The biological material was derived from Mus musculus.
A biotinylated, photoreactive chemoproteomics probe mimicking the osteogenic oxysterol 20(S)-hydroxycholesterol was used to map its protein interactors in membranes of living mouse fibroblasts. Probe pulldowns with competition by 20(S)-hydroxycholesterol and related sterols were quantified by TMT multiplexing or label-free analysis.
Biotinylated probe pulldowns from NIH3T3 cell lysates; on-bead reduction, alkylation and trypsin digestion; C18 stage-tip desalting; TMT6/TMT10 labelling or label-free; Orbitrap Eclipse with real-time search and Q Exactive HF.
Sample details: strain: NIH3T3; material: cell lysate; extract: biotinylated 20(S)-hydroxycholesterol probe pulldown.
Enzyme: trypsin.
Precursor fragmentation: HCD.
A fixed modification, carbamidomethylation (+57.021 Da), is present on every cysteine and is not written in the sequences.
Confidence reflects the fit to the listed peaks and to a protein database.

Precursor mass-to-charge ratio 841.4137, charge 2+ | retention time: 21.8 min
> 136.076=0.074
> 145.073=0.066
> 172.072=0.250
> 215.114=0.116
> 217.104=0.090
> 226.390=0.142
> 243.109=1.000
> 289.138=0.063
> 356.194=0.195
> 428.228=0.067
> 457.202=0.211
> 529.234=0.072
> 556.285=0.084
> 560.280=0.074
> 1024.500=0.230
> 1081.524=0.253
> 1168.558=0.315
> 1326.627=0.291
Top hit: (+43.01)-AGAISASGPELEGAGHSK (tentative)
Precursor neutral mass: 1680.813 Da
Assignments: b2 (172.072), a3 (215.114), b3 (243.109), b4 (356.194), y4 (428.228), y6 (556.285), y10 (1024.500), y11 (1081.524), y12 (1168.558), y14 (1326.627)